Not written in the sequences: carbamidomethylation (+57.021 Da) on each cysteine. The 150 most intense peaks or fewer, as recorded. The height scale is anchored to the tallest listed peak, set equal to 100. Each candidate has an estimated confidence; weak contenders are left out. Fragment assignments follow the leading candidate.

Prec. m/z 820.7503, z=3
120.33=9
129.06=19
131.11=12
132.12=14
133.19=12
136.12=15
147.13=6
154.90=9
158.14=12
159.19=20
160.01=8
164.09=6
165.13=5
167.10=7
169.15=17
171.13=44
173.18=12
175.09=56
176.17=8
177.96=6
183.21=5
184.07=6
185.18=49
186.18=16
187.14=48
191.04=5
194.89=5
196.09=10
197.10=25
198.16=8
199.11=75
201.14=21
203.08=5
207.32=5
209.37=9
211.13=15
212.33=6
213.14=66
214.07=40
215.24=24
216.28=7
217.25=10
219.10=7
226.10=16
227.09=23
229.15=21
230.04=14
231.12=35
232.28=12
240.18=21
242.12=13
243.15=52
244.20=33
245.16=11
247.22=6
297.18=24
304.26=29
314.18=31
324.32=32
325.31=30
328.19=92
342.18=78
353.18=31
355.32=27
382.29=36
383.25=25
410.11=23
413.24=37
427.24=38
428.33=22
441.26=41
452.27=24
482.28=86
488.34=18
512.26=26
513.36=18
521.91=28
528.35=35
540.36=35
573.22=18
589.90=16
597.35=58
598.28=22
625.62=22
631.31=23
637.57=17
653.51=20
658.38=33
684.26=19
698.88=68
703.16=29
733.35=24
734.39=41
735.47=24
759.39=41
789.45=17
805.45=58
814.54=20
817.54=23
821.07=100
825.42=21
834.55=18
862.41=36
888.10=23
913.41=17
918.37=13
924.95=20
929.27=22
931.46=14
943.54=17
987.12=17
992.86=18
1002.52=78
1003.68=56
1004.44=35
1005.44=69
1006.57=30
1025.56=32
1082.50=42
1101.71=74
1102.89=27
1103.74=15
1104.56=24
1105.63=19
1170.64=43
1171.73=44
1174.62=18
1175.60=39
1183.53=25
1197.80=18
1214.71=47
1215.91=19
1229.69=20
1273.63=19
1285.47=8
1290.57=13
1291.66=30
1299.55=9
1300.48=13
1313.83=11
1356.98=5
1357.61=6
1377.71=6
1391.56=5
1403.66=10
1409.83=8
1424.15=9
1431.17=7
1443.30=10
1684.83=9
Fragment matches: 136.12 = immonium Y, 158.14 = y1-17, 175.09 = y1, 196.09 = b2-18, 197.10 = b2-17, 314.18 = a3, 342.18 = b3, 482.28 = y4, 512.26 = b5, 597.35 = y5, 598.28 = y5 13C, 734.39 = y6, 735.47 = y6 13C, 805.45 = y7, 817.54 = y15^2, 918.37 = y8, 924.95 = y17^2, 1005.44 = y9, 1006.57 = y9 13C, 1104.56 = y10, 1105.63 = y10 13C, 1170.64 = b11, 1175.60 = y11, 1290.57 = y12, 1403.66 = y13
First choice: VNQIGTLTETLDAVSLAHN[+0.9840]SGYR
Reliability: firm, 98%
Runners-up: n/a
Modifications: deamidation on N19; Molecular formula: C105H170N30O38; Calculated mass: 2459.2292 Da; Mass error: -0.1 ppm; Explained intensity: 22%; Bonds covered: 15 of 22; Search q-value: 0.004; From protein: Enolase (eno, A0R3B8); Residues: 336-358

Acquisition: The sample derives from Mycolicibacterium smegmatis. Recorded for this sample: material: whole cells; medium: Middlebrook 7H9; time: mid-exponential phase (OD600 0.8); genotype: wild type. The enzyme used for digestion was trypsin. For these measurements the instrument was Orbitrap Fusion. MS2 resolution: low (0.5 m/z tolerance).